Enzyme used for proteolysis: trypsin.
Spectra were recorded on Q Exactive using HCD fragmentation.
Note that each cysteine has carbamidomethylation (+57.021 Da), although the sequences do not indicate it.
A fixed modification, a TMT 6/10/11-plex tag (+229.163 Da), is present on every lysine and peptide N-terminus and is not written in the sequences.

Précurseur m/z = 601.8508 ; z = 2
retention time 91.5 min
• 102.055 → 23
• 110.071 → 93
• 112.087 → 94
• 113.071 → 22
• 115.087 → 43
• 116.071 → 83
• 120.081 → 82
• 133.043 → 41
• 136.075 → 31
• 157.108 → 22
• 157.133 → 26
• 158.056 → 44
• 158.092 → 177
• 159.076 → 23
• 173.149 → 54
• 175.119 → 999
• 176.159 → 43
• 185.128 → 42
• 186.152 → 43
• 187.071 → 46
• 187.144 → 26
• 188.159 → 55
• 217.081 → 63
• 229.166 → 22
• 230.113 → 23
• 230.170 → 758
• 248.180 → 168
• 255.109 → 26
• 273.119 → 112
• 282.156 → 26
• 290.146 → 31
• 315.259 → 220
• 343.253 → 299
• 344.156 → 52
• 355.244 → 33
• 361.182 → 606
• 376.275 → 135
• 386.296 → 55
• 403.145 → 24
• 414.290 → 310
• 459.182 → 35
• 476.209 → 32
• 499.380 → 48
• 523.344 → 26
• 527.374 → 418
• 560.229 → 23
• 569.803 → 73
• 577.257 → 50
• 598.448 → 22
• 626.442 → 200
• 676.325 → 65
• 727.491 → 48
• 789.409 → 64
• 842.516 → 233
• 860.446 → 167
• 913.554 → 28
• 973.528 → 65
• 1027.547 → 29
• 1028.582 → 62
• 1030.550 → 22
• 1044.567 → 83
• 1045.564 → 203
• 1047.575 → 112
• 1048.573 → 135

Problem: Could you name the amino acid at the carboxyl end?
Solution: Arginine, i.e. R.

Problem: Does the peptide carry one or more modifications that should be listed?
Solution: Modifications to report: none.

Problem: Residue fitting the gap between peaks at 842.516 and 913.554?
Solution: gap=71.038; residue=alanine (A); residue mass=71.037

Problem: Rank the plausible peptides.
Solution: LALVTDADR
Estimated confidence: 99%

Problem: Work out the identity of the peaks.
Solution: [(175.119, "y1"), (290.146, "y2"), (361.182, "y3"), (476.209, "y4"), (577.257, "y5"), (676.325, "y6"), (789.409, "y7"), (860.446, "y8"), (343.253, "b1"), (414.290, "b2"), (527.374, "b3"), (626.442, "b4"), (727.491, "b5"), (842.516, "b6"), (913.554, "b7"), (1028.582, "b8"), (157.108, "y1-H2O"), (158.092, "y1-NH3"), (273.119, "y2-NH3"), (344.156, "y3-NH3"), (459.182, "y4-NH3"), (560.229, "y5-NH3"), (315.259, "a1"), (386.296, "a2"), (499.380, "a3"), (598.448, "a4"), (157.133, "int(AL-CO)"), (159.076, "int(DA-CO)"), (185.128, "int(AL)"), (187.071, "int(DA)"), (217.081, "int(TD)"), (403.145, "int(TDAD)"), (112.087, "R-NH3 immonium"), (230.170, "cleaved tag")]

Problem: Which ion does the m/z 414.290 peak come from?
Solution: The signal at m/z 414.290 is annotated b2: the first 2 residues (LA), charge 1+.

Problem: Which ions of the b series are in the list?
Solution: b1, b2, b3, b4, b5, b6, b7 and b8.